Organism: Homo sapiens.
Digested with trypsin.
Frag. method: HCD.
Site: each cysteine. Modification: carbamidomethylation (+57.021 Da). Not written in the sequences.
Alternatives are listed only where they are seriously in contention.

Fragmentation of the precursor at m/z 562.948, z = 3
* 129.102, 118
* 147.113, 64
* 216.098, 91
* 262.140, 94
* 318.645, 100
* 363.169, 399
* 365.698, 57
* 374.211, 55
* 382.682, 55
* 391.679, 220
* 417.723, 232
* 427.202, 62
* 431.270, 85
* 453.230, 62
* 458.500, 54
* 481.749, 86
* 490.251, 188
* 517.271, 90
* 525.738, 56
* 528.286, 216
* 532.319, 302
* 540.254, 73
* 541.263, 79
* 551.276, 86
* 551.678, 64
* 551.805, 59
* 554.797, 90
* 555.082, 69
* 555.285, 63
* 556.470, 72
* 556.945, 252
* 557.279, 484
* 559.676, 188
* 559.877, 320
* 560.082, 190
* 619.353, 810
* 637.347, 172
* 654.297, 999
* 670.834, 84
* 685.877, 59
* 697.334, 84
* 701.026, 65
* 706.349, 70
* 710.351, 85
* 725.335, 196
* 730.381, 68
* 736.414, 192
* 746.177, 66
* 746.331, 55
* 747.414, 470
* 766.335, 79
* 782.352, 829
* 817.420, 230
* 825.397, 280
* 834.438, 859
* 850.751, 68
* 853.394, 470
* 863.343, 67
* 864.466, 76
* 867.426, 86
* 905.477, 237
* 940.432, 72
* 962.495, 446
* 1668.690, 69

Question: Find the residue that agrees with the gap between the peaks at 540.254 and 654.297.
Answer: Delta = 114.043; match: asparagine (N) (residue mass 114.043).

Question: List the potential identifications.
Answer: (pyro)-QRGAGSNAGASQSTQRK [99%]

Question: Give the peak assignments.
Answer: y1 (147.113) | y3 (431.270) | y4 (532.319) | y5 (619.353) | y6 (747.414) | y6++ (374.211) | y7 (834.438) | y7++ (417.723) | y8 (905.477) | y9 (962.495) | y9++ (481.749) | y10++ (517.271) | y15++ (710.351) | b6 (540.254) | b7 (654.297) | b8 (725.335) | b8++ (363.169) | b9 (782.352) | b9++ (391.679) | b10 (853.394) | b10++ (427.202) | b11 (940.432) | y1-H2O (129.102) | y6-NH3 (730.381) | y6-NH3++ (365.698) | y7-NH3 (817.420) | b7-H2O++ (318.645) | b9-H2O++ (382.682) | b12-H2O++ (525.738) | a8 (697.334) | a10 (825.397) | prec-H2O+++ (556.945) | prec-NH3+++ (557.279) | int. SQ (216.098)

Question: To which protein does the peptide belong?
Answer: Zinc finger protein ZXDC (ZXDC, Q2QGD7), residues 730 to 746.

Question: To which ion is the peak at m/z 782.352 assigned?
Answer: m/z 782.352 corresponds to b9, i.e. the first 9 residues (QRGAGSNAG), charge 1+.

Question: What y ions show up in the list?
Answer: y1, y3, y4, y5, y6, y7, y8, y9, y10 and y15.